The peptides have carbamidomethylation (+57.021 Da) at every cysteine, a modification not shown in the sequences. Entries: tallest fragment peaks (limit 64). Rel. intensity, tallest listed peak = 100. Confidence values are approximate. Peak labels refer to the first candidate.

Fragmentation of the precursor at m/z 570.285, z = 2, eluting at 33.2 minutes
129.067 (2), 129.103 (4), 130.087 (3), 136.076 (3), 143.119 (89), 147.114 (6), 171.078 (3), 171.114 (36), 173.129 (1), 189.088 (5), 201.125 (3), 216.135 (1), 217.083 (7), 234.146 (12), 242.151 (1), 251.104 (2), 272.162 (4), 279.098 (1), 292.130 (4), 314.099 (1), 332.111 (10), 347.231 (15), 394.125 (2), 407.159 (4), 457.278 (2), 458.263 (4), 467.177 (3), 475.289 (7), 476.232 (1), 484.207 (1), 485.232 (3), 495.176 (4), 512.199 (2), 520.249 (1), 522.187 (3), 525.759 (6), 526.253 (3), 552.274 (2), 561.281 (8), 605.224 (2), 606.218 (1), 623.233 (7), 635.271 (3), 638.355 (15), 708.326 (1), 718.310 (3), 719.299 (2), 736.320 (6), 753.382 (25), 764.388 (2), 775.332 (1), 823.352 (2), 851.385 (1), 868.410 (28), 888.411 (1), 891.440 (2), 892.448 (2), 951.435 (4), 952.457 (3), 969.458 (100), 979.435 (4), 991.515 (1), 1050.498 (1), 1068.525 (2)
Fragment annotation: {"129.103": "y1-H2O", "130.087": "y1-NH3", "136.076": "Imm-Y", "143.119": "a2", "147.114": "y1", "171.114": "b2", "173.129": "int VT-CO", "189.088": "int TD-CO", "201.125": "int VT", "216.135": "y2-H2O", "217.083": "int TD", "234.146": "y2", "242.151": "int QL", "251.104": "int DY-CO", "272.162": "b3", "279.098": "int DY", "292.130": "int YQ", "314.099": "int TDD-H2O", "332.111": "int TDD", "347.231": "y3", "394.125": "int DDY", "407.159": "int DYQ", "457.278": "y4-H2O", "458.263": "y4-NH3", "475.289": "y4", "476.232": "y8-H2O++", "484.207": "b5-H2O", "485.232": "y8++", "495.176": "int TDDY", "522.187": "int DDYQ", "525.759": "y9-H2O++", "526.253": "y9-NH3++", "561.281": "p-H2O++", "638.355": "y5", "753.382": "y6", "775.332": "b7-H2O", "851.385": "y7-NH3", "868.410": "y7", "888.411": "b8-H2O", "969.458": "y8", "1068.525": "y9"}
Possible peptides:
  AVTDDYQLSK [near certain]
Chemical formula: C49H78N12O19
Calculated monoisotopic mass: 1138.5506 Da
Explained intensity: 88%
Protein's organism: Homo sapiens
Observed mass: 1138.555 Da
Order not shown by the fragments: none

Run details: Source species: Homo sapiens. For these spectra the fragmentation method was HCD.